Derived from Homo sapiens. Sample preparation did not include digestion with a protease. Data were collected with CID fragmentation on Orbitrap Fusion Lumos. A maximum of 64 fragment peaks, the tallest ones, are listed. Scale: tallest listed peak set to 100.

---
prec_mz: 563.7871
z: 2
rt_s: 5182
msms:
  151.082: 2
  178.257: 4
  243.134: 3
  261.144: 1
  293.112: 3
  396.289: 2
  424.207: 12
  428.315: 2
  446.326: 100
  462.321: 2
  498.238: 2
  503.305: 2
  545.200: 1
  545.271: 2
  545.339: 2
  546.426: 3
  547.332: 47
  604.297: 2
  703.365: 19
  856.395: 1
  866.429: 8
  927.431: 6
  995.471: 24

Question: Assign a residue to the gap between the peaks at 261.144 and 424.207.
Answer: Peak-to-peak difference 163.063; matches tyrosine (Y), residue mass 163.063.

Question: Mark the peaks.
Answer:
ion	m/z
y2	261.144
y3	424.207
b5	604.297
b6	703.365
b7	866.429
b8	995.471
y2-H2O	243.134

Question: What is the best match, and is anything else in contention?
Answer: VLFEDVYEL [near certain, 99%]

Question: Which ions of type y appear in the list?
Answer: y2 and y3.

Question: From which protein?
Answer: Peripheral plasma membrane protein CASK (CASK, O14936), residues 6 to 14.

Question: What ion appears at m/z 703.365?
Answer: m/z 703.365 is labelled b6, which refers to the first 6 residues (VLFEDV), charge 1+.

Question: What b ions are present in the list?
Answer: b5, b6, b7 and b8.